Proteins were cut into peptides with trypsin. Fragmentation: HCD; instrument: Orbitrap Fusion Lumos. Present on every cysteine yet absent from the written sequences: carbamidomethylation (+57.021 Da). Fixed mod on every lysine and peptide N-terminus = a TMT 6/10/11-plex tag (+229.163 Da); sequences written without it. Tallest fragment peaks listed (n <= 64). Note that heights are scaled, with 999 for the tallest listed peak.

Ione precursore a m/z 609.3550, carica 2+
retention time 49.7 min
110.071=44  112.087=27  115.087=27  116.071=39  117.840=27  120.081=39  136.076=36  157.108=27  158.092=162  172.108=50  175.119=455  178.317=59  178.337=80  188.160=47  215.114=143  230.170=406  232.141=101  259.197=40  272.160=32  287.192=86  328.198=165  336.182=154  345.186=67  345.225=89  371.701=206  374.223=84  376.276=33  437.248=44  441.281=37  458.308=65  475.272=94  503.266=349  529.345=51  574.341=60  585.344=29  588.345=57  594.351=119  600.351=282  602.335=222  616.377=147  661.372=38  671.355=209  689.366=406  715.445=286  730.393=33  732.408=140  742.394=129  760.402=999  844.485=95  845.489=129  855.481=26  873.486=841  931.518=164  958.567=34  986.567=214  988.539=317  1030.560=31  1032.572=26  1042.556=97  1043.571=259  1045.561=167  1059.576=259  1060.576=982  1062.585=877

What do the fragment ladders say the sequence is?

Precursor: m/z 609.3550; charge: 2+; neutral mass: 1216.695 Da.

The y-ion series, read from the C-terminus, with a start of 19.018 (water plus a proton):
y1 175.119: +156.101 = R
y2 232.141: +57.022 = G
y3 345.225: +113.084 = L/I
y4 458.308: +113.083 = L/I
y5 529.345: +71.037 = A
y6 616.377: +87.032 = S
y7 715.445: +99.068 = V
y8 844.485: +129.040 = E
y9 931.518: +87.033 = S
Step from the last y ion to MH+: 286.18 = G with the terminal +229.16

b series | from N-terminus | start H+ (1.007):
b1 287.192: +286.185 = G with the terminal +229.16
b2 374.223: +87.031 = S
b3 503.266: +129.043 = E
b4 602.335: +99.069 = V
b5 689.366: +87.031 = S
b6 760.402: +71.036 = A
b7 873.486: +113.084 = L/I
b8 986.567: +113.081 = L/I
Step from the last b ion to MH+ less water: 213.13 = a mass that would fit G + R, or N + V

The peptide in the match is GSEVSALLGR, at 1216.698 Da by calculation. Note that the steps do not separate L from I.

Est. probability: 0.99
Fragment ions:
* 175.12 = y1
* 232.14 = y2
* 345.23 = y3
* 458.31 = y4
* 529.35 = y5
* 616.38 = y6
* 715.45 = y7
* 844.49 = y8
* 931.52 = y9
* 287.19 = b1
* 374.22 = b2
* 503.27 = b3
* 602.34 = b4
* 689.37 = b5
* 760.40 = b6
* 873.49 = b7
* 986.57 = b8
* 157.11 = y1-H2O
* 158.09 = y1-NH3
* 215.11 = y2-NH3
* 328.20 = y3-NH3
* 441.28 = y4-NH3
* 671.36 = b5-H2O
* 742.39 = b6-H2O
* 855.48 = b7-H2O
* 259.20 = a1
* 475.27 = a3
* 574.34 = a4
* 661.37 = a5
* 732.41 = a6
* 845.49 = a7
* 600.35 = precursor-H2O++
* 272.16 = internal SAL
* 112.09 = immonium R-NH3
* 230.17 = whole tag